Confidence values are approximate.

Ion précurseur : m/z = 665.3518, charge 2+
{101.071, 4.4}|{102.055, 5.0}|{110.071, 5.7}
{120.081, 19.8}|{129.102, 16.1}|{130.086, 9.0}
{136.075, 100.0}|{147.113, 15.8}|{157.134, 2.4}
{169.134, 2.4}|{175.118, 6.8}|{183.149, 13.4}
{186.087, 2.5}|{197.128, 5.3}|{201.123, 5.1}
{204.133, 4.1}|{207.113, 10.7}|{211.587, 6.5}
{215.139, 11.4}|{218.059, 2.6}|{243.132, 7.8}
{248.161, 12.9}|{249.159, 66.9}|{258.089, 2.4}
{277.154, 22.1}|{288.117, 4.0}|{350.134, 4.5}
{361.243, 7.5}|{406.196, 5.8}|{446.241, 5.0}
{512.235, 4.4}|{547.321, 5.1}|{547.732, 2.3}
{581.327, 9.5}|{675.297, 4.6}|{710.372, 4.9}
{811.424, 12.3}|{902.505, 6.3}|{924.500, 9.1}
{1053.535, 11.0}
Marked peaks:
102.055 E immonium
129.102 y1-H2O
130.086 y1-NH3
136.075 Y immonium
147.113 y1
197.128 internal LT-H2O
215.139 internal LT
243.132 internal LE
248.161 y2
249.159 a2
277.154 b2
288.117 internal TEG
350.134 internal EGY
361.243 y3
406.196 b3
581.327 y5
710.372 y6
811.424 y7
924.500 y8
1053.535 y9
Hits:
* YLELTEGYITK: confident
Mods: none
Theoretical neutral mass: 1328.6864 Da
Mass error: +2.0 ppm
Cleavages seen: 8 of 10
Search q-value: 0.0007
Precursor neutral mass: 1328.689 Da
Residues the ladder does not order: Y1-L2, G7-Y8

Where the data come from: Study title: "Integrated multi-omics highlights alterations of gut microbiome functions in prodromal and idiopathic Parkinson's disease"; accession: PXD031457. Sample details: organism: human gut metagenome; material: feces. Digested with trypsin. Data were collected on Q Exactive HF.